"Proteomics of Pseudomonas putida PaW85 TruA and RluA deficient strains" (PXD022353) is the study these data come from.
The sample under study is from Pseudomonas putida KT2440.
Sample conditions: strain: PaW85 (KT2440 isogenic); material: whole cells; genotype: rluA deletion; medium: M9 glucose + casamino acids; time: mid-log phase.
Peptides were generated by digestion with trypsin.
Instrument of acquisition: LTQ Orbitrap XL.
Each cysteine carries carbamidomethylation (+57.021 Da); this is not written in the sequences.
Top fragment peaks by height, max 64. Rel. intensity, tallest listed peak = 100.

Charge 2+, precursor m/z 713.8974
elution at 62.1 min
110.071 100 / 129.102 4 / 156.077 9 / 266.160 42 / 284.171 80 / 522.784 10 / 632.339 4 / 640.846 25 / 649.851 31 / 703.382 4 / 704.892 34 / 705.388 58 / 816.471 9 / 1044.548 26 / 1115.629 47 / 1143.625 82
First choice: RQLAYAINNVHK, firm
PTMs: none | Calculated monoisotopic mass: 1425.7841 Da | Intensity explained: 92% | Cleavages seen: 5 of 11 | From protein: Small ribosomal subunit protein bS6 (rpsF, Q88DE8) | Location: 45-56 | Precursor neutral mass: 1425.780 Da | Order not fixed by the main ion series: R1-A6
Annotated peaks: Imm-H 110.071; b10 1143.625; y2 284.171; parent-17^2 705.388; a10 1115.629; y2-18 266.160; parent-18^2 704.892; b9 1044.548; b11^2 640.846; b9^2 522.784; b7 816.471; y1-18 129.102; b6 703.382